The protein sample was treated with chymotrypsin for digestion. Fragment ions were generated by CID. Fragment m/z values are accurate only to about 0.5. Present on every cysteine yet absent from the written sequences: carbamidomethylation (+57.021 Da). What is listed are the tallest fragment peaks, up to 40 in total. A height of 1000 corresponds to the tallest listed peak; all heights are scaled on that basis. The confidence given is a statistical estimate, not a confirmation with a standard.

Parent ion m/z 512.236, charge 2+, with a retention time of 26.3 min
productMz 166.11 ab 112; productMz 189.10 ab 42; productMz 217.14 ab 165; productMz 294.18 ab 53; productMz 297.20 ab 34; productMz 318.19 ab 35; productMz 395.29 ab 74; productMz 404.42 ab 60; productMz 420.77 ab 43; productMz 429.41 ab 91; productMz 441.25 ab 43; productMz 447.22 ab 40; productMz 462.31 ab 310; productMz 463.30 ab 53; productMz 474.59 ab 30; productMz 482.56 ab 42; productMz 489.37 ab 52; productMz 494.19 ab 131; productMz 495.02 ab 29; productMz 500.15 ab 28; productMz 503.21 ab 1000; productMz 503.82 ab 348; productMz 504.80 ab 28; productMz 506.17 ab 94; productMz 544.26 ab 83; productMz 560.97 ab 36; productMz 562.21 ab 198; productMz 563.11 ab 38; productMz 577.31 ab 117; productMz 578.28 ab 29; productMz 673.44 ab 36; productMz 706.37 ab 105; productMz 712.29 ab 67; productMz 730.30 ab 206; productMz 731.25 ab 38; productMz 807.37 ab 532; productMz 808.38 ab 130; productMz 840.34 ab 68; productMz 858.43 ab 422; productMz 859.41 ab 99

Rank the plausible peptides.
- TDTEDPAKF: 0.99

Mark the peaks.
  503.21 prec-H2O²⁺
  807.37 y7
  858.43 b8
  462.31 y4
  730.30 b7
  562.21 b5
  217.14 b2
  808.38 y7 isotope
  577.31 y5
  166.11 y1
  706.37 y6
  859.41 b8 isotope
  544.26 b5-H2O
  840.34 b8-H2O
  712.29 b7-H2O
  404.42 y7²⁺
  294.18 y2
  463.30 y4 isotope
  189.10 a2
  447.22 b4
  731.25 b7 isotope
  563.11 b5 isotope
  318.19 b3
  578.28 y5 isotope

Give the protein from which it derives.
Retinol-binding protein 4 (RBP4, P02753), residues 96 to 104.

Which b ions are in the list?
b2, b3, b4, b5, b7 and b8.

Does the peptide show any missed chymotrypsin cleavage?
The peptide contains none.

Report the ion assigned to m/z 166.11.
The identity of the m/z 166.11 peak is y1: the last residue (F), charge 1+.